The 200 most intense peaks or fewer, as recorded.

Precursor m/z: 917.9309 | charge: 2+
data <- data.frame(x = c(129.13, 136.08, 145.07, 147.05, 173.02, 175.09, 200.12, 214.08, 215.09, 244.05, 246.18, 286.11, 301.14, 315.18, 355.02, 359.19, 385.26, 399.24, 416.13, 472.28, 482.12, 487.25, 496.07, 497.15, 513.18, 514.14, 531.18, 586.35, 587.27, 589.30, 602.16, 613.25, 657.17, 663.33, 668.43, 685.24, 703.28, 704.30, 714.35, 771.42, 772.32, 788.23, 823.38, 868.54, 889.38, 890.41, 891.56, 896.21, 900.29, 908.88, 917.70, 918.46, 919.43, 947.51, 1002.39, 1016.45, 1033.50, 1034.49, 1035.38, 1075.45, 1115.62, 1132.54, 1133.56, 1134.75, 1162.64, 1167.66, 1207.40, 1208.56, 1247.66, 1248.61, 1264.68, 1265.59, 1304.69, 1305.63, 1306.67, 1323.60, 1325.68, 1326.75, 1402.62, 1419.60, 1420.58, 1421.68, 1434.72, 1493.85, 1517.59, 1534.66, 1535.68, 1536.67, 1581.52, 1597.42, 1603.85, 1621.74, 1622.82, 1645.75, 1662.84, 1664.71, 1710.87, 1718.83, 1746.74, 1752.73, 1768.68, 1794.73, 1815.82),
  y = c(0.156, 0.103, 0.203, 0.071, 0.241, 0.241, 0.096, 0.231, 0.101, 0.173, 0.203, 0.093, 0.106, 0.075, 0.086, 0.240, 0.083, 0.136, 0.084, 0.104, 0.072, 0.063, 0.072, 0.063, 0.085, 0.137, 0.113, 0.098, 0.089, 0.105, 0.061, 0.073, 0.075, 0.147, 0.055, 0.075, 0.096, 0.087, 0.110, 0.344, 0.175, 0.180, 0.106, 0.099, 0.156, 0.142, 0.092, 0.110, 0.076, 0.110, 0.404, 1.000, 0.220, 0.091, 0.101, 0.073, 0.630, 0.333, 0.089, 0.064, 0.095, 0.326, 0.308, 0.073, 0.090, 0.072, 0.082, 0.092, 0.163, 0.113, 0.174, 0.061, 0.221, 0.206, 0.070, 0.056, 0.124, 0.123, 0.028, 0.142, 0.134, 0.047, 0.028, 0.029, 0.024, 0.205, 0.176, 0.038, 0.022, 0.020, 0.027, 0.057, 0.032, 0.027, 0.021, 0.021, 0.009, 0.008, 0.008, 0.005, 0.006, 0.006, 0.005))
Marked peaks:
  175.09 y1
  246.18 y2
  359.19 y3
  472.28 y4
  586.35 y5
  714.35 y6
  771.42 y7
  1033.50 y9
  1132.54 y10
  1247.66 y11
  1304.69 y12
  1419.60 y13
  1534.66 y14
  1662.84 y15
  173.02 b2
  301.14 b3
  416.13 b4
  531.18 b5
  703.28 b7
  1016.45 y9-NH3
  1402.62 y13-NH3
  1517.59 y14-NH3
  1645.75 y15-NH3
  399.24 b4-NH3
  513.18 b5-H2O
  514.14 b5-NH3
  685.24 b7-H2O
  900.29 b9-NH3
  145.07 a2
  908.88 parent-H2O^2+
  772.32 y7 isotope
  1034.49 y9 isotope
  1248.61 y11 isotope
  1305.63 y12 isotope
  1420.58 y13 isotope
  1535.68 y14 isotope
Candidate peptides:
- TAQDN(deam)GDVDFGQNLIAR (near certain, 98%)
PTMs: deamidation on N5; Molecular formula: C76H119N23O30; Theoretical neutral mass: 1833.8493 Da; Precursor error: -1.1 ppm; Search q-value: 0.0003; Measured neutral mass: 1833.847 Da

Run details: For digestion, trypsin was used. Spectra were acquired by HCD fragmentation; the instrument was Orbitrap Fusion. Fragment tolerance: 0.5 m/z.